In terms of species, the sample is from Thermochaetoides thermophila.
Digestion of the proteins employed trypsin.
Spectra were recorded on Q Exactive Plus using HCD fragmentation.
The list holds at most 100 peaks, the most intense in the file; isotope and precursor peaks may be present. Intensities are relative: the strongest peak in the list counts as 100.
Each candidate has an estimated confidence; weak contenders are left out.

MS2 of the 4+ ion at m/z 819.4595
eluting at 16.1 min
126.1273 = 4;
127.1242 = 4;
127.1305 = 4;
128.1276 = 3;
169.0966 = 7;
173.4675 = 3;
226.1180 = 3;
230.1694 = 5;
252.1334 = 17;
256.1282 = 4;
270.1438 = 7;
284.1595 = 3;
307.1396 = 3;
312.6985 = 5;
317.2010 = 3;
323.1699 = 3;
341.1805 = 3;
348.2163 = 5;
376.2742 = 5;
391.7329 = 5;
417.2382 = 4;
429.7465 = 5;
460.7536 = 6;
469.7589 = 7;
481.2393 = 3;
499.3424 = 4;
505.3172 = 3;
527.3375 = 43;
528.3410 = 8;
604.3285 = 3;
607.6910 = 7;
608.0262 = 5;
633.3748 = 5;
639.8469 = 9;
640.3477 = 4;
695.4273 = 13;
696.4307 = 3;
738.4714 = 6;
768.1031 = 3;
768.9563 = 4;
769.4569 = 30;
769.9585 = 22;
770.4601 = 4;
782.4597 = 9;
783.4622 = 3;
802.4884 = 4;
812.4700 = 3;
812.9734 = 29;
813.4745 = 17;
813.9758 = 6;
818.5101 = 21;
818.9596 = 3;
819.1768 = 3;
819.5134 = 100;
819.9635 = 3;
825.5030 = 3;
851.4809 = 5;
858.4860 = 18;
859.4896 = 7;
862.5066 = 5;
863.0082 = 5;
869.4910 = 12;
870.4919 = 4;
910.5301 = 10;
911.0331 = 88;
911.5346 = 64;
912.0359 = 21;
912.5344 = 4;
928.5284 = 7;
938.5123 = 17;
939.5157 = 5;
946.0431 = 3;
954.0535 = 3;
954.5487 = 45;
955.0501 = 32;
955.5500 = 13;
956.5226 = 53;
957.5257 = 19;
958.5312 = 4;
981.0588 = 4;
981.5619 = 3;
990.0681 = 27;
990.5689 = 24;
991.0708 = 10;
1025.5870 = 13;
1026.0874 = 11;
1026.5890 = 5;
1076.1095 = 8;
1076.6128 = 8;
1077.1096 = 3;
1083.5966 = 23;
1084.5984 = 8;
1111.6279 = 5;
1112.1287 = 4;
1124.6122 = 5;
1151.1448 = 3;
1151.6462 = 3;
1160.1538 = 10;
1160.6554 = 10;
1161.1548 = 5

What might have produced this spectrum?
[+229.1629]-SPIPASSSPATAASPVSPK[+229.1629]PQPQQEK[+229.1629] (secure, 99%)

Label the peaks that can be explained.
911.0331 (y12^2+) | 911.5346 (y12^2+ isotope) | 956.5226 (b8) | 954.5487 (y13^2+) | 527.3375 (b3) | 955.0501 (y13^2+ isotope) | 769.4569 (y9^2+) | 812.9734 (y10^2+) | 990.0681 (y14^2+) | 990.5689 (y14^2+ isotope) | 1083.5966 (y7) | 769.9585 (y9^2+ isotope) | 912.0359 (y12^2+ 2nd isotope) | 957.5257 (b8 isotope) | 858.4860 (y5) | 813.4745 (y10^2+ isotope) | 252.1334 (internal PAT-H2O) | 938.5123 (b8-H2O) | 955.5500 (y13^2+ 2nd isotope) | 695.4273 (b5) | 1025.5870 (y15^2+) | 869.4910 (b7) | 1026.0874 (y15^2+ isotope) | 991.0708 (y14^2+ 2nd isotope) | 1160.6554 (y18^2+ isotope) | 1160.1538 (y18^2+) | 782.4597 (b6) | 1076.1095 (y16^2+) | 1076.6128 (y16^2+ isotope) | 528.3410 (b3 isotope) | 1084.5984 (y7 isotope) | 607.6910 (y12^3+) | 169.0966 (internal PA) | 270.1438 (internal PAT) | 928.5284 (a8) | 859.4896 (y5 isotope) | 738.4714 (internal PVSPK[+229.1629]) | 813.9758 (y10^2+ 2nd isotope) | 230.1694 (whole tag) | 862.5066 (y11^2+) | 608.0262 (y12^3+ isotope) | 851.4809 (b7-H2O) | 429.7465 (y5^2+) | 1161.1548 (y18^2+ 2nd isotope) | 863.0082 (y11^2+ isotope) | 1124.6122 (b10) | 1026.5890 (y15^2+ 2nd isotope) | 939.5157 (b8-H2O isotope) | 633.3748 (y3) | 376.2742 (y1) | 1111.6279 (y17^2+) | 127.1305 (tag reporter) | 770.4601 (y9^2+ 2nd isotope) | 256.1282 (internal PAS) | 958.5312 (b8 2nd isotope) | 127.1242 (tag reporter) | 499.3424 (a3) | 870.4919 (b7 isotope) | 981.0588 (y14-H2O^2+) | 126.1273 (tag reporter) | 912.5344 (y12^2+ 3rd isotope) | 1112.1287 (y17^2+ isotope) | 981.5619 (y14-H2O^2+ isotope) | 1077.1096 (y16^2+ 2nd isotope) | 696.4307 (b5 isotope) | 341.1805 (internal PATA) | 226.1180 (internal PQ) | 505.3172 (y2) | 1151.6462 (y18-H2O^2+ isotope) | 946.0431 (y13-NH3^2+) | 323.1699 (internal PQP) | 284.1595 (internal SPV) | 317.2010 (b1) | 128.1276 (tag reporter) | 1151.1448 (y18-H2O^2+) | 783.4622 (b6 isotope)